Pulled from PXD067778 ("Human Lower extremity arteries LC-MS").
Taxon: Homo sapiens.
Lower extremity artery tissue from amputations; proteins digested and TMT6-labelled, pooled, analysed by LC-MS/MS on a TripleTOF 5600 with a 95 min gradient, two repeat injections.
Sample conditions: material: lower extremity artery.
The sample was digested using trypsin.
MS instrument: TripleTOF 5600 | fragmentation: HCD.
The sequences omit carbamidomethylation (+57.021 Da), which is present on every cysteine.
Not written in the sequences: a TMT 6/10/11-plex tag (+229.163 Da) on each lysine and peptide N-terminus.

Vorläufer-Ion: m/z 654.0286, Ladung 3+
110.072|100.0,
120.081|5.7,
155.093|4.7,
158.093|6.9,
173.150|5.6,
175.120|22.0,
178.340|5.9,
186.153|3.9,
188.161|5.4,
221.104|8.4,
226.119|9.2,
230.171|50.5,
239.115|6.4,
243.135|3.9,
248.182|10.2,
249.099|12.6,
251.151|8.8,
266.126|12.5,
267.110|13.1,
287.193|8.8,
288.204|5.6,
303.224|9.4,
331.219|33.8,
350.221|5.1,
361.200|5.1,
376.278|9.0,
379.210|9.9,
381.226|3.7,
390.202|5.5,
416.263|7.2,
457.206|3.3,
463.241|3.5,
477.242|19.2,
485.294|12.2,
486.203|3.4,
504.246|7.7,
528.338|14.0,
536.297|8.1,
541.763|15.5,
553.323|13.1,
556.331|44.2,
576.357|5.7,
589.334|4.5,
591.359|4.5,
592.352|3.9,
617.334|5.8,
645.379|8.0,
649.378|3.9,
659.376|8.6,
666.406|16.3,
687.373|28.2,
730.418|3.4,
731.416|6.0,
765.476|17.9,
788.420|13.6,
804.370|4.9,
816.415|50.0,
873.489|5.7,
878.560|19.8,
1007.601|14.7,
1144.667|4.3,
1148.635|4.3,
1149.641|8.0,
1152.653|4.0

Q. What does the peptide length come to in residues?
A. Length: 15 residues.

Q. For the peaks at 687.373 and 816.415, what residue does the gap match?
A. The gap is 129.042, which matches glutamate (E), residue mass 129.043.

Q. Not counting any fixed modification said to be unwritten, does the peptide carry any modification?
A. None to report.

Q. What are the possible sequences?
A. TPGAMEHELVLHQLR
Reliability: 99%

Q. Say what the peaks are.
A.
| m/z | ion |
|---|---|
| 175.12 | y1 |
| 288.20 | y2 |
| 416.26 | y3 |
| 553.32 | y4 |
| 666.41 | y5 |
| 765.48 | y6 |
| 878.56 | y7 |
| 1007.60 | y8 |
| 1144.67 | y9 |
| 331.22 | b1 |
| 485.29 | b3 |
| 556.33 | b4 |
| 687.37 | b5 |
| 816.42 | b6 |
| 477.24 | b7(2+) |
| 541.76 | b8(2+) |
| 158.09 | y1-17 |
| 536.30 | y4-17 |
| 649.38 | y5-17 |
| 303.22 | a1 |
| 528.34 | a4 |
| 659.38 | a5 |
| 788.42 | a6 |
| 226.12 | int. PGA |
| 239.12 | int. EH-28 |
| 243.14 | int. EL |
| 249.10 | int. EH-18 |
| 251.15 | int. LH |
| 266.13 | int. HQ |
| 267.11 | int. EH |
| 350.22 | int. VLH |
| 379.21 | int. LHQ |
| 486.20 | int. PGAME |
| 110.07 | imm(H) |
| 230.17 | tag ion |

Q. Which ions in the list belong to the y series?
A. y1, y2, y3, y4, y5, y6, y7, y8 and y9.

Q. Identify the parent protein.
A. Myosin-2 (MYH2, Q9UKX2), residues 686 to 700; number of other genes with the same peptide: 3.

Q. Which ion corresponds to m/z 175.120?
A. The ion y1 gives the peak at m/z 175.120; it corresponds to the last residue (R), charge 1+.